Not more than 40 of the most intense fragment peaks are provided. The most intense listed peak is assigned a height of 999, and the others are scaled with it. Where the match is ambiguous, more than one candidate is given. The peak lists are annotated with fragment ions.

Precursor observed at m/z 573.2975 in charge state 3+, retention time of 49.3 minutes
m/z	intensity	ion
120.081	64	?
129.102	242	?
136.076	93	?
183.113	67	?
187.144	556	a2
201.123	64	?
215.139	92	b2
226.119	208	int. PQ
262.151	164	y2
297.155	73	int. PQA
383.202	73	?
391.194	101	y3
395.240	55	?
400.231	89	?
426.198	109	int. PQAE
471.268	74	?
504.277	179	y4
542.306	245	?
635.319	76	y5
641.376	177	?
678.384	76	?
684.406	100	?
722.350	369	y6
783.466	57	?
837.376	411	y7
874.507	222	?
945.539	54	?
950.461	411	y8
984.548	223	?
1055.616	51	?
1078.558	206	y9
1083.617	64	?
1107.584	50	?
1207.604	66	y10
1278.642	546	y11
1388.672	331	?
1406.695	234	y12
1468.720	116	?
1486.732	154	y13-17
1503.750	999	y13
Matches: {"TIPQAEKLDSMLESR": "99%"}
PTMs: none
Error: -0.6 ppm
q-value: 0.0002
From protein: Adenylate kinase (ADK1, Q5A4Q1)
Protein positions: 123-137
Protein's organism: Candida albicans
Residues the ladder does not order: T1-I2, S14-R15

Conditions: This sample is of Candida albicans origin. Experimental condition: strain: T0; genotype: wild type; material: cells; medium: YPD; time: exponential phase (OD 1.0-1.5). Digestion of the proteins employed trypsin. The experiment used Q Exactive as its mass spectrometer.